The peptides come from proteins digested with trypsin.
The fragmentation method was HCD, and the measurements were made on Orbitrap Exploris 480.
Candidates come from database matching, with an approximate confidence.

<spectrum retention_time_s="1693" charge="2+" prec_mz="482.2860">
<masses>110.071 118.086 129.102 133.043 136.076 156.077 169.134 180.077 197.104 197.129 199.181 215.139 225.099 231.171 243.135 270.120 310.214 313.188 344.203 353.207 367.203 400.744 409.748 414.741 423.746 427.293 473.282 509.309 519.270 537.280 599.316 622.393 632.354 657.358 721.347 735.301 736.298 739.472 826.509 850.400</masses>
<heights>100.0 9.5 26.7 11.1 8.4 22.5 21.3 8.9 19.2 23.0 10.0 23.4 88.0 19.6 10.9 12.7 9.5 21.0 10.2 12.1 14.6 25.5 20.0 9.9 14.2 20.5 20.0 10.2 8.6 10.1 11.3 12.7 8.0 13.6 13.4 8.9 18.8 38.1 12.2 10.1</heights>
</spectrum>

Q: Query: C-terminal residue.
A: Valine, written V.

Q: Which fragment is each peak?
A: y1 +V 118.09; y2 +L 231.17; y4 +PV 427.29; y7 +PSK 739.47; y8 +S 826.51; b2 +HS 225.10; b5 +PSK 537.28; b7^2 +PV 367.20; b8^2 +L 423.75; b5-18 519.27; b8-18^2 414.74; a2 197.10; precursor-18^2 473.28; internal PV-28 169.13; internal PV 197.13; internal PVL 310.21; internal PSK 313.19; internal PSKPV 509.31; internal PSKPVL 622.39; H immonium 110.07

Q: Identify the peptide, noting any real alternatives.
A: HSPSKPVLV
Chance of being right: 0.98

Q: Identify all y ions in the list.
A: y1, y2, y4, y7 and y8.

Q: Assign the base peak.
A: The signal at m/z 110.071 is annotated H immonium: the immonium ion of histidine.

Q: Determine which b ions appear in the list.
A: b2, b5, b7 and b8.